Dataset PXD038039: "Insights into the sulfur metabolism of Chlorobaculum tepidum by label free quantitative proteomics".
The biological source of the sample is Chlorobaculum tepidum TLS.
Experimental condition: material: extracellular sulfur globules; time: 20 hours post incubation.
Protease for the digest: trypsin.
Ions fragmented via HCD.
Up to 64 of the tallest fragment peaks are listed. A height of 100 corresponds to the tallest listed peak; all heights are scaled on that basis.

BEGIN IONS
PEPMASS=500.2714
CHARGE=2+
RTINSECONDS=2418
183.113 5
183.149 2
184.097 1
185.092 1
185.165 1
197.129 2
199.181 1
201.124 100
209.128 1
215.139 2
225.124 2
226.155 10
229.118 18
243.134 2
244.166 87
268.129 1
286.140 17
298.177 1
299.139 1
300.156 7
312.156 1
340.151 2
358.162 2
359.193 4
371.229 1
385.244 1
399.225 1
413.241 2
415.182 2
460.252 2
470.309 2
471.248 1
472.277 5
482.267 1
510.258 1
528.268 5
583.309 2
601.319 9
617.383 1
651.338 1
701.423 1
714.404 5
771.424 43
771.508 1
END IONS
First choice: DLGLELDPK
Confidence: 99%
PTMs: none
Formula: C44H74N10O16
Calculated mass: 998.5284 Da
Mass error: -0.2 ppm
Intensity explained: 91%
Backbone bonds with an ion: 6 of 8
Organism: Chlorobaculum tepidum
Measured neutral mass: 998.528 Da
Residues the ladder does not order: D1-L2, P8-K9
Fragment assignments: a_2 = 201.124, int LE-CO = 215.139, int LE-H2O = 225.124, y_2-H2O = 226.155, b_2 = 229.118, int LE = 243.134, y_2 = 244.166, b_3-H2O = 268.129, b_3 = 286.140, int GLE = 300.156, int ELD-H2O = 340.151, int ELD = 358.162, y_3 = 359.193, a_4 = 371.229, b_4 = 399.225, int LGLE = 413.241, int LELD = 471.248, y_4 = 472.277, b_5-H2O = 510.258, b_5 = 528.268, y_5-H2O = 583.309, y_5 = 601.319, y_6 = 714.404, y_7 = 771.424